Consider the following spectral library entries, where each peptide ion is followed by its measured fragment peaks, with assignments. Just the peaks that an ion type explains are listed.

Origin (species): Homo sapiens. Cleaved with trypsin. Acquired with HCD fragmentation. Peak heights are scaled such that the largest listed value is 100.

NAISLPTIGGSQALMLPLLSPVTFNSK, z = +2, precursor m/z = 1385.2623
120.081 6 imm. F
158.092 8 a2
186.086 18 b2
299.170 28 b3
348.186 12 y3
368.191 59 b4-H2O
386.202 20 b4
481.275 23 b5-H2O
495.250 9 y4
499.286 9 b5
596.299 20 y5
679.372 10 b7-H2O
792.422 59 y7
810.456 4 b8
879.453 48 y8
992.540 11 y9
1136.124 14 y22++
1136.619 22 y22++ iso1
1185.661 6 y11-NH3
1192.626 5 b13-H2O
1202.672 100 y11
1210.635 6 b13
1315.760 27 y12
1446.792 18 y13
1549.815 5 b16-H2O
1559.880 11 y14
1960.066 19 y19
2271.244 14 y22
Confidence: very high

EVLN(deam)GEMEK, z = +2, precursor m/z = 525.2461
129.103 4 y1-H2O
130.087 4 y1-NH3
147.113 6 y1
173.056 1 int N(deam)G
201.124 59 a2
211.108 13 b2-H2O
229.119 17 b2
233.096 1 int EM-CO
243.080 1 int EM-H2O
258.146 9 y2-H2O
261.091 5 int EM
276.156 8 y2
284.088 1 int N(deam)GE-H2O
286.140 2 int LN(deam)G
302.099 7 int N(deam)GE
318.112 2 int GEM
324.192 3 b3-H2O
402.185 1 y7-H2O++
407.197 16 y3
411.189 3 y7++
415.183 2 int LN(deam)GE
433.138 5 int N(deam)GEM
447.155 2 int GEME
518.229 3 y4-H2O
536.240 4 y4
593.261 31 y5
690.277 14 y6-H2O
691.267 12 y6-NH3
708.288 100 y6
803.364 5 y7-H2O
821.373 30 y7
Confidence: very high

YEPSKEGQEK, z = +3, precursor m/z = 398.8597
129.102 58 y1-H2O
130.086 17 y1-NH3
136.076 100 imm. Y
147.113 21 y1
258.145 10 y2-H2O
265.119 43 a2
276.156 6 y2
293.113 8 b2
451.734 9 y8++
461.236 13 y4
572.269 6 y5-H2O
590.278 17 y5
718.375 9 y6
805.406 25 y7
Confidence: very high

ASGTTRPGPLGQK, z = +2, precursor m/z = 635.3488
129.102 95 y1-H2O
130.086 62 y1-NH3
131.082 48 a2
141.066 8 b2-H2O
147.113 100 y1
159.077 42 b2
186.087 17 int GQ
198.087 26 b3-H2O
257.161 28 y2-H2O
258.145 55 y2-NH3
275.171 16 y2
315.166 23 y3-NH3
317.146 14 b4
332.193 82 y3
365.217 8 int PGPL
400.183 8 b5-H2O
416.226 9 int GTTR
422.240 10 int PGPLG
542.329 20 y5
546.299 17 a6
550.299 13 int PGPLGQ
556.316 33 y11++
574.294 84 b6
591.319 17 y12-NH3++
599.352 11 y6
599.830 41 y12++
626.343 23 p-H2O++
626.838 35 p-NH3++
679.379 15 y7-NH3
696.404 81 y7
728.368 41 b8
835.479 9 y8-NH3
852.504 15 y8
910.510 83 a10
936.526 11 y9-NH3
937.524 12 y9-NH3 iso1
938.506 65 b10
953.553 31 y9
967.531 31 a11
995.527 81 b11
1054.597 9 y10
1094.596 15 y11-NH3
1095.591 60 a12
1111.623 39 y11
1123.585 59 b12
1198.654 14 y12
Confidence: very high

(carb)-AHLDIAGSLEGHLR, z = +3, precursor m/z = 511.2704
102.055 19 imm. E
110.072 63 imm. H
173.129 14 int SL-CO
175.119 31 y1
183.113 4 int SL-H2O
195.088 7 int GH
201.123 23 int SL
213.134 8 y3++
223.155 5 int HL-CO
224.114 5 a2
229.118 14 int LD
241.645 8 y4++
251.150 9 int HL
252.109 49 b2
288.203 15 y2
324.131 5 int EGH
332.675 7 b6++
362.709 8 y6++
365.193 14 b3
366.177 5 int HLD
406.225 5 y7++
425.261 12 y3
434.735 4 y8++
437.215 11 int LEGH
470.255 4 y9++
480.220 60 b4
482.283 87 y4
565.311 9 a5
593.306 59 b5
611.326 100 y5
664.341 16 b6
721.362 23 b7
724.410 25 y6
790.383 25 b8-H2O
793.430 4 y7-H2O
808.392 12 b8
811.443 13 y7
850.455 5 y8-H2O
868.464 39 y8
903.471 5 b9-H2O
939.500 20 y9
Confidence: very high